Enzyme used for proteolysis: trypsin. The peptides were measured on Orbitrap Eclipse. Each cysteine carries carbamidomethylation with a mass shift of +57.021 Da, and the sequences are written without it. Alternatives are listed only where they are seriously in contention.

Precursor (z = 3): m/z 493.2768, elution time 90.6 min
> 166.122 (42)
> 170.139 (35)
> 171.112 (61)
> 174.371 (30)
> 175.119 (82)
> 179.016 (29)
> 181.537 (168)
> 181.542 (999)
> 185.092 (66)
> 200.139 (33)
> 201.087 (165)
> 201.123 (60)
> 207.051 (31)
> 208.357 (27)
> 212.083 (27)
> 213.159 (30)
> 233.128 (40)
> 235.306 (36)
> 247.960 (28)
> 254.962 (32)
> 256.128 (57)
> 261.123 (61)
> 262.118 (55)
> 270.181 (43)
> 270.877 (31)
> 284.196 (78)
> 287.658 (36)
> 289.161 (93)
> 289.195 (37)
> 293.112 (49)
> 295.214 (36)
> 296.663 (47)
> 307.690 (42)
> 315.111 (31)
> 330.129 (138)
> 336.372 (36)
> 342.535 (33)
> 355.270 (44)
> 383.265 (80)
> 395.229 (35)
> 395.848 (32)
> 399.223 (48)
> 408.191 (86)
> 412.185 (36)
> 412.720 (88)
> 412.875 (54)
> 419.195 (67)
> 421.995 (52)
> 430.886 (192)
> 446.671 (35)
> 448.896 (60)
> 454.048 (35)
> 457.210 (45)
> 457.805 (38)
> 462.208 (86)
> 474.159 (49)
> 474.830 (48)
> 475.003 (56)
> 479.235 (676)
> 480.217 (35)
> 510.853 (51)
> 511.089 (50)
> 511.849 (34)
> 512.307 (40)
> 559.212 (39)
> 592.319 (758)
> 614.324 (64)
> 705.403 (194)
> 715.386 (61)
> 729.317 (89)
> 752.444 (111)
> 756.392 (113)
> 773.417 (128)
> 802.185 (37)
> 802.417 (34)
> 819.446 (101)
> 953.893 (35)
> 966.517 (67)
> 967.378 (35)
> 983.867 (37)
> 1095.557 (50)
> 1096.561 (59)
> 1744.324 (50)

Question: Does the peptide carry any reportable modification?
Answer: Yes. Reportable: oxidation to kynurenine on W10.

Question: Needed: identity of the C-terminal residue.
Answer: Arginine, R.

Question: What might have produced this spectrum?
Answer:
1. LGLVEFNILW[Trp->Kynurenin]NR, 0.90

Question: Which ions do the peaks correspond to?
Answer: 592.319 -> y4 | 479.235 -> y3 | 705.403 -> y5 | 773.417 -> b7 | 756.392 -> b7-NH3 | 819.446 -> y6 | 289.161 -> y2 | 462.208 -> y3-NH3 | 175.119 -> y1 | 383.265 -> b4 | 284.196 -> b3 | 966.517 -> y7 | 171.112 -> b2 | 1096.561 -> y8 isotope | 1095.557 -> y8 | 399.223 -> int. GLVE | 296.663 -> y4^2 | 355.270 -> a4 | 270.181 -> int. GLV | 512.307 -> b5 | 802.417 -> y6-NH3

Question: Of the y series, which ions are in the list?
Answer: y1, y2, y3, y4, y5, y6, y7 and y8.

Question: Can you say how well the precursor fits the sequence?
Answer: With a calculated m/z of 493.2769, the error comes to -0.2 ppm.